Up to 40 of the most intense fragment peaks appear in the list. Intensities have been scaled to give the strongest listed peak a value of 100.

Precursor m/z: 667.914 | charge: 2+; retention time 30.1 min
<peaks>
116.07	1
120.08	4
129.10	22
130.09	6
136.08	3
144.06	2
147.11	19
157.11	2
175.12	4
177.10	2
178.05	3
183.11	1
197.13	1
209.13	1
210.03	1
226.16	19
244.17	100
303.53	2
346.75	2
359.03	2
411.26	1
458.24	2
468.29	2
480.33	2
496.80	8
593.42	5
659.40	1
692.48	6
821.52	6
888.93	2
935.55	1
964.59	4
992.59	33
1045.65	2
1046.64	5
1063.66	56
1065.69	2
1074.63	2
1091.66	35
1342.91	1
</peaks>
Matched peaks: 147.11 is y1, 244.17 is y2, 480.33 is b4, 593.42 is b5, 692.48 is b6, 346.75 is b6 2+, 821.52 is b7, 411.26 is b7 2+, 468.29 is b8 2+, 992.59 is b9, 496.80 is b9 2+, 1091.66 is b10, 129.10 is y1-H2O, 130.09 is y1-NH3, 226.16 is y2-H2O, 1063.66 is y10-H2O, 1074.63 is b10-NH3, 964.59 is a9, 659.40 is parent-NH3 2+, 197.13 is int VP
Candidates:
1) RPLIIVENGVPK - 99%
Mods: none; Molecular formula: C61H107N17O16; Theoretical neutral mass: 1333.8082 Da; Intensity explained: 88%; Backbone bonds with an ion: 8 of 11; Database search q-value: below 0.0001; Residues the ladder does not order: R1-I4

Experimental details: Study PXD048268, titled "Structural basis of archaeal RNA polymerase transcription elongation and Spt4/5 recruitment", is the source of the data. The sample under study is from Pyrococcus furiosus. Experimental condition: material: His-tag affinity eluate from cell lysate; genotype: His-tagged rpoD (RNA polymerase subunit D); treatment: pulldown bait: His-tagged RNA polymerase; time: 12 hours growth; medium: half-strength SME with yeast extract, peptone, pyruvate; setting: 95 °C, anaerobic. Protease: trypsin. The instrument was Q Exactive HF.